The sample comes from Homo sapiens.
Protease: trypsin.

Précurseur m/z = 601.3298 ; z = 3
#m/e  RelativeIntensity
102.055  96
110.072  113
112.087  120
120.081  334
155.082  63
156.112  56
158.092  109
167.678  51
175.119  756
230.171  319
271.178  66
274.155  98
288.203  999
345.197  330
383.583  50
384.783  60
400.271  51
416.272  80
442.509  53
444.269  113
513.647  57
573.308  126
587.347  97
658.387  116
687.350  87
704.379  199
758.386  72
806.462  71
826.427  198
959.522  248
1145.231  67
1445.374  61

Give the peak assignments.
* 175.119 = y1 +R
* 288.203 = y2 +L
* 587.347 = y5 +AVE
* 658.387 = y6 +A
* 959.522 = y9 +PGF
* 345.197 = b1 +(tmt)-D
* 444.269 = b2 +V
* 573.308 = b3 +E
* 687.350 = b4 +N
* 158.092 = y1-NH3
* 271.178 = y2-NH3
* 826.427 = b5-NH3
* 416.272 = a2
* 155.082 = internal PG
* 102.055 = Imm-E
* 112.087 = Imm-R-NH3
* 120.081 = Imm-F
* 230.171 = intact tag

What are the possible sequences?
(tmt)-DVENRPGFAAVELR
Probability correct: 0.99
Not ruled out: none

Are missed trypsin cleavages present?
Missed cleavages: none.

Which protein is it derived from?
Tyrosine-protein kinase SYK (SYK, P43405), residues 612 to 625.